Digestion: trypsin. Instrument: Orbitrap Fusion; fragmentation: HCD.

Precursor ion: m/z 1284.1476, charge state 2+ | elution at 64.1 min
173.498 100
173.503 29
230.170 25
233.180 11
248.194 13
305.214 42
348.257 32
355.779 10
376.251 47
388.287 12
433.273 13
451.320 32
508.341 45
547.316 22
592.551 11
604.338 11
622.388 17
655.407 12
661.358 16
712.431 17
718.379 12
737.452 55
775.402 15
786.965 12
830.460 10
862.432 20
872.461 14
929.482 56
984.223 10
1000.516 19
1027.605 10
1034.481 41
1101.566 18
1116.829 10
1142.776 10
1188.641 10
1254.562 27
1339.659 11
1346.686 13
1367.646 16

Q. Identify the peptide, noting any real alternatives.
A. [TMTpro]-AGGGGGGGSGDYGLVTAGC[Carbamidomethyl]GFGK[TMTpro] (prob. 0.99)

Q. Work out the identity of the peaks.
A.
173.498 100 unassigned
173.503 29 unassigned
230.170 25 unassigned
233.180 11 unassigned
248.194 13 unassigned
305.214 42 intact tag
348.257 32 a1
355.779 10 unassigned
376.251 47 b1
388.287 12 unassigned
433.273 13 b2
451.320 32 y1
508.341 45 y2
547.316 22 b4
592.551 11 unassigned
604.338 11 b5
622.388 17 unassigned
655.407 12 y3
661.358 16 b6
712.431 17 y4
718.379 12 b7
737.452 55 unassigned
775.402 15 b8
786.965 12 unassigned
830.460 10 unassigned
862.432 20 b9
872.461 14 y5
929.482 56 y6
984.223 10 unassigned
1000.516 19 y7
1027.605 10 unassigned
1034.481 41 b11
1101.566 18 y8
1116.829 10 unassigned
1142.776 10 unassigned
1188.641 10 unassigned
1254.562 27 b13
1339.659 11 a14
1346.686 13 unassigned
1367.646 16 b14